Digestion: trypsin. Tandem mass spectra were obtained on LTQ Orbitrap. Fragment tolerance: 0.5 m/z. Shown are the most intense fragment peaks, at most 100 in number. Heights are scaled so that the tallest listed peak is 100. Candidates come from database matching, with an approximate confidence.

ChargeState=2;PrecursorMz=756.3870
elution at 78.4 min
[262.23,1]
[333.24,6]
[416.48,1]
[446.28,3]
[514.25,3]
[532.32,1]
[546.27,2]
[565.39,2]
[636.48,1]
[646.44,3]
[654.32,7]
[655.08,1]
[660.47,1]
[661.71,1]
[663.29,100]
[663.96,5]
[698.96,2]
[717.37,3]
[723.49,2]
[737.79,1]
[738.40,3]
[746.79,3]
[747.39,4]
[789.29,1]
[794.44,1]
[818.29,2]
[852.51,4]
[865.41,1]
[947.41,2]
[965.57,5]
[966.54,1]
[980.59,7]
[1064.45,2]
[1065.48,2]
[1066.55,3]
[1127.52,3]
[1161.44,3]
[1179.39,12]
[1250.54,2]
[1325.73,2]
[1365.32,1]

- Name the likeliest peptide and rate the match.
  DAPTFQESALIADK[+6.0201] (confidence 0.99)

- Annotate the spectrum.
  514.25 b5-H2O, 532.32 b5, 565.39 y5, 636.48 y6, 663.29 y12(2+), 698.96 y13(2+), 723.49 y7, 747.39 prec-H2O(2+), 852.51 y8, 947.41 b9, 980.59 y9, 1127.52 y10

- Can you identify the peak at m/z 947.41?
  The signal at m/z 947.41 corresponds to b9, namely the first 9 residues (DAPTFQESA), charge 1+.

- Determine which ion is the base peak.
  m/z 663.29 represents y12(2+), namely the last 12 residues (PTFQESALIADK), charge 2+.